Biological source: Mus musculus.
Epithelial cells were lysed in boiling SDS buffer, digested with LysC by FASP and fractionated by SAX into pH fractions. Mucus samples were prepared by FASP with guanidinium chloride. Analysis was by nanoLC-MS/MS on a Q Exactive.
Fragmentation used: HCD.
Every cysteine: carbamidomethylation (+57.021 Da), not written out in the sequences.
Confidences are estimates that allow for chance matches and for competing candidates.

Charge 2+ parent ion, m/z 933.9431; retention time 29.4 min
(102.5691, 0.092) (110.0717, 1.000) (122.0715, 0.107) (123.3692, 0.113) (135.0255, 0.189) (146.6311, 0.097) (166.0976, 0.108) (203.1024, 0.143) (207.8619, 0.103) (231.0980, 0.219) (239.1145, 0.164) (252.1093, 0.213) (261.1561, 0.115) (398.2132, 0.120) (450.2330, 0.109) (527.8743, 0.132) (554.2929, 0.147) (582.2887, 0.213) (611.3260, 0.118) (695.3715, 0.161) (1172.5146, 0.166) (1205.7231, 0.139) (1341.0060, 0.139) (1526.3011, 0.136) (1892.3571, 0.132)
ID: TEITHLGTCQDVNHNK, good
Mass error: +1.4 ppm; Bonds covered: 6 of 15; From protein: Desmoplakin (Dsp, E9Q557); Residues: 650-665; Protein's organism: Mus musculus; Stretches of unproven order: T1-E2, I3-H5, G7-D11, V12-N13, N15-K16
Assigned peaks: 110.0717 -> Imm-H; 203.1024 -> a2; 231.0980 -> b2; 239.1145 -> internal-TH; 252.1093 -> internal-NH; 261.1561 -> y2; 398.2132 -> y3; 554.2929 -> a5; 582.2887 -> b5; 611.3260 -> y5; 695.3715 -> b6; 1172.5146 -> y10